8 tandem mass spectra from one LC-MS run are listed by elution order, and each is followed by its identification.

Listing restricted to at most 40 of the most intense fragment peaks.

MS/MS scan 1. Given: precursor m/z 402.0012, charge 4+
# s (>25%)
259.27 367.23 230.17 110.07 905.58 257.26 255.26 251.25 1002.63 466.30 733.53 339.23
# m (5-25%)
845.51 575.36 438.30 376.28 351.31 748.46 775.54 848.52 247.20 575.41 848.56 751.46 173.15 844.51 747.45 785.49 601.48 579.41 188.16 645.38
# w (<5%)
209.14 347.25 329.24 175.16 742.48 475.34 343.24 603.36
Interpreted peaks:
mz,ion
376.28,y1 +K(tmt)
733.53,y2 +K(tmt)
848.56,y3 +D
905.58,y4 +G
1002.63,y5 +P
367.23,b1 +(tmt)-H
466.30,b2 +V
603.36,b3 +H
339.23,a1
438.30,a2
575.36,a3
110.07,immonium H
230.17,intact tag
Peptide call: (tmt)-HVHPGDK(tmt)K(tmt) (almost certain, 99%)
Calculated mass: 1603.9767 Da | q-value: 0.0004 | Stretches of unproven order: none

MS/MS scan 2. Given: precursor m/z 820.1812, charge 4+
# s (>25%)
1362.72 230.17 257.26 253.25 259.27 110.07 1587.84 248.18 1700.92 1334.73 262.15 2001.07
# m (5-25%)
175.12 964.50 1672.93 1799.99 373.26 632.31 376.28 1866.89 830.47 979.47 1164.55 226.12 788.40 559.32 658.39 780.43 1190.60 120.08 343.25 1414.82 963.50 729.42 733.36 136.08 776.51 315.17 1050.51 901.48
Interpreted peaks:
mz,ion
175.12,y1 +R
373.26,y3 +VV
559.32,y5 +AD
658.39,y6 +V
729.42,y7 +A
830.47,y8 +T
979.47,y9 +C[+45.9877]
1050.51,y10 +A
1164.55,y11 +N
632.31,b4
733.36,b5 +T
1362.72,b9
1587.84,b11 +PQ
1700.92,b12 +L
1799.99,b13 +V
2001.07,b15 +SN
1334.73,a9
1672.93,a12
226.12,internal PQ
315.17,internal SNI
230.17,intact tag
Peptide call: [+229.1629]-EGTDTSQGK[+229.1629]PQLVSNINAC[+45.9877]TAVADVVR (highly likely, 90%)
Taxon: Pisum sativum

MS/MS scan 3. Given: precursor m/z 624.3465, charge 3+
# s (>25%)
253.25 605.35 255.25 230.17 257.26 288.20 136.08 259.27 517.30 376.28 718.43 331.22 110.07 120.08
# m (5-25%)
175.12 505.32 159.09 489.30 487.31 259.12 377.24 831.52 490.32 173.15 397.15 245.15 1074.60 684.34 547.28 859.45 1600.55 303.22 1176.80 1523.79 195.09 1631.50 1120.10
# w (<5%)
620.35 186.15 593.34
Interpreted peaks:
mz,ion
175.12,y1 +R
288.20,y2 +I
547.28,y5 +GSD
684.34,y6 +H
377.24,b1 +(tmt)-F
490.32,b2 +L
605.35,b3 +D
718.43,b4 +I
831.52,b5 +L
1074.60,b7 +QD
397.15,internal HGSD
110.07,immonium H
120.08,immonium F
230.17,intact tag
Peptide call: (tmt)-FLDILQDLHGSDIR (almost certain, 99%)
Calculated mass: 1870.0152 Da | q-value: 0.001 | Taxon: Pisum sativum | Stretches of unproven order: Q6-D7, G10-D12

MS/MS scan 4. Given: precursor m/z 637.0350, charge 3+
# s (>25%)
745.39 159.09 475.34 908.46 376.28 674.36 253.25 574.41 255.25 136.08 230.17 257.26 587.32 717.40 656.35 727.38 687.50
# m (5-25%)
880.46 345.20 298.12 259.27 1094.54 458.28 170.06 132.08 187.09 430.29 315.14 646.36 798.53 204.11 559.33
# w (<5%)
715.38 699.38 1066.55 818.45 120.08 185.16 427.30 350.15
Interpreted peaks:
mz,ion
376.28,y1 +K(tmt)
475.34,y2 +V
574.41,y3 +V
687.50,y4 +L
345.20,b1 +(tmt)-D
458.28,b2 +I
587.32,b3 +E
674.36,b4 +S
745.39,b5 +A
908.46,b6 +Y
1094.54,b7 +W
798.53,y5-17
717.40,y10-18^2+
656.35,b4-18
727.38,b5-18
430.29,a2
559.33,a3
646.36,a4
880.46,a6
1066.55,a7
315.14,internal WQ
350.15,internal YW
136.08,immonium Y
159.09,immonium W
230.17,intact tag
Peptide call: (tmt)-DIESAYWQLVVK(tmt) (almost certain, 99%)
Calculated mass: 1908.0762 Da | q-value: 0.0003 | Taxon: Pisum sativum | Stretches of unproven order: none

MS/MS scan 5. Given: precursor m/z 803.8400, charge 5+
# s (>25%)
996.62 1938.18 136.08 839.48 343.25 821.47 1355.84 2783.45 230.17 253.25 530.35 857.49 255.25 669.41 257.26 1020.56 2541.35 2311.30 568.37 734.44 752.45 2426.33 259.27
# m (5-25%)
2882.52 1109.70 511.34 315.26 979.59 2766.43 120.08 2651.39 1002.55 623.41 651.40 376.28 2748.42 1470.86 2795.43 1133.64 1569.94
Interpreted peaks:
mz,ion
376.28,y1 +K(tmt)
530.35,y3 +PG
996.62,y7
1109.70,y8 +I
1355.84,y10 +FV
1470.86,y11 +D
1569.94,y12 +V
1938.18,y15 +LRV
2311.30,y18 +EED
2426.33,y19 +D
2541.35,y20 +D
2783.45,y22 +NQ
2882.52,y23 +V
343.25,b1 +(tmt)-I
511.34,b3 +PA
568.37,b4 +G
669.41,b5 +T
857.49,b7 +TS
1020.56,b8 +Y
1133.64,b9 +L
979.59,y7-17
2651.39,y21-18
2766.43,y22-17
651.40,b5-18
752.45,b6-18
839.48,b7-18
1002.55,b8-18
315.26,a1
120.08,immonium F
136.08,immonium Y
230.17,intact tag
Peptide call: (tmt)-IPAGTTSYLVNQDDEEDLRVVDFVIPVNRPGK(tmt) (almost certain, 99%)
Calculated mass: 4014.1468 Da | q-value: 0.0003 | Stretches of unproven order: P2-A3, T6-S7, N11-Q12, E15-D17, L18-V20, F23-V24, P26-R29, P30-G31

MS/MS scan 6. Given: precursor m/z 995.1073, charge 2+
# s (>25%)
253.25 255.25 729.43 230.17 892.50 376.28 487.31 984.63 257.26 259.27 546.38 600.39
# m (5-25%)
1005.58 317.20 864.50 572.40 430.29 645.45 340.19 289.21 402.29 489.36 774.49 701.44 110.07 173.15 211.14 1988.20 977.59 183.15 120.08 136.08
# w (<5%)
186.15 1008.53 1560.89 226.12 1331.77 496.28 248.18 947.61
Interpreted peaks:
mz,ion
376.28,y1 +K(tmt)
489.36,y2 +I
546.38,y3 +G
645.45,y4 +V
774.49,y5 +E
984.63,y7 +PL
317.20,b1 +(tmt)-S
430.29,b2 +L
487.31,b3 +G
600.39,b4 +I
729.43,b5 +E
892.50,b6 +Y
1005.58,b7 +I
289.21,a1
402.29,a2
572.40,a4
701.44,a5
864.50,a6
977.59,a7
183.15,internal IP-28
211.14,internal IP
340.19,internal PLE
496.28,internal PLEVG
136.08,immonium Y
230.17,intact tag
Peptide call: (tmt)-SLGIEYIPLEVGIK(tmt) (almost certain, 99%)
Calculated mass: 1988.1964 Da | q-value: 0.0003 | Taxon: Pisum sativum | Stretches of unproven order: P8-L9

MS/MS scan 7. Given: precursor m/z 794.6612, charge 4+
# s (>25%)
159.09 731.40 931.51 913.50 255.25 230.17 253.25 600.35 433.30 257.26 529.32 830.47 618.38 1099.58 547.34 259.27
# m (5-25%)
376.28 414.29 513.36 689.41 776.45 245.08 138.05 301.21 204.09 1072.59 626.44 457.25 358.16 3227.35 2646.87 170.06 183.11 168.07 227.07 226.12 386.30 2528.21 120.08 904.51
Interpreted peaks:
mz,ion
376.28,y1 +K(tmt)
433.30,y2 +G
547.34,y3 +N
618.38,y4 +A
689.41,y5 +A
776.45,y6 +S
904.51,y8 +GA
1072.59,y10 +PA
414.29,b2 +(tmt)-LA
529.32,b3 +D
600.35,b4 +A
731.40,b5 +M
830.47,b6 +V
931.51,b7 +T
913.50,b7-18
1099.58,b8-18
386.30,a2
226.12,internal PAG
227.07,internal DE-18
245.08,internal DE
358.16,internal DEL
159.09,immonium W
230.17,intact tag
Peptide call: (tmt)-LADAMVTWIESWDELNPAGASAANGK(tmt) (almost certain, 98%)
Calculated mass: 3174.6061 Da | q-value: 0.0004 | Taxon: Pisum sativum | Stretches of unproven order: L1-A2, W8-N16, P17-A18, G19-A20

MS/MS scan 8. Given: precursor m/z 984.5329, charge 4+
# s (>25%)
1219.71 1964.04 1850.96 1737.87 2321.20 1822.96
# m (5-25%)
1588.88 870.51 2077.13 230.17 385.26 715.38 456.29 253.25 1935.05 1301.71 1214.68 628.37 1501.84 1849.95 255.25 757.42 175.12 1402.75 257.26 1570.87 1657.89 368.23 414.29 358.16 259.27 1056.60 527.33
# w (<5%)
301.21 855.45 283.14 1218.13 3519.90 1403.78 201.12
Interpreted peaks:
mz,ion
175.12,y1 +R
385.26,y3 +PL
456.29,y4 +A
527.33,y5 +A
628.37,y6 +T
757.42,y7 +E
870.51,y8 +L
1056.60,y10 +SV
1214.68,y12 +GT
1301.71,y13 +S
1402.75,y14 +T
301.21,b1 +[+229.1629]-A
414.29,b2 +I
715.38,b5 +EGD
1219.71,b7 +FK[+229.1629]
1501.84,b10 +PGQ
1588.88,b11 +S
1737.87,b12 +C[+45.9877]
1850.96,b13 +L
1964.04,b14 +I
2077.13,b15 +I
2321.20,b17 +ED
368.23,y3-17
1570.87,b11-18
1822.96,a13
201.12,internal VT
283.14,internal PGQ
358.16,internal IED
230.17,intact tag
Peptide call: [+229.1629]-AIEGDFK[+229.1629]PGQSC[+45.9877]LIIEDLVTSGTSVLETAAPLR (highly likely, 90%)
Taxon: Pisum sativum

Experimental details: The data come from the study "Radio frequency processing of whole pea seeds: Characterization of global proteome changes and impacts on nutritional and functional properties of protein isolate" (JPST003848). The analysed material came from Lathyrus oleraceus subsp. oleraceus. The sample: material: seed protein isolate. The proteins had been digested by trypsin. Analysis was carried out on Q Exactive.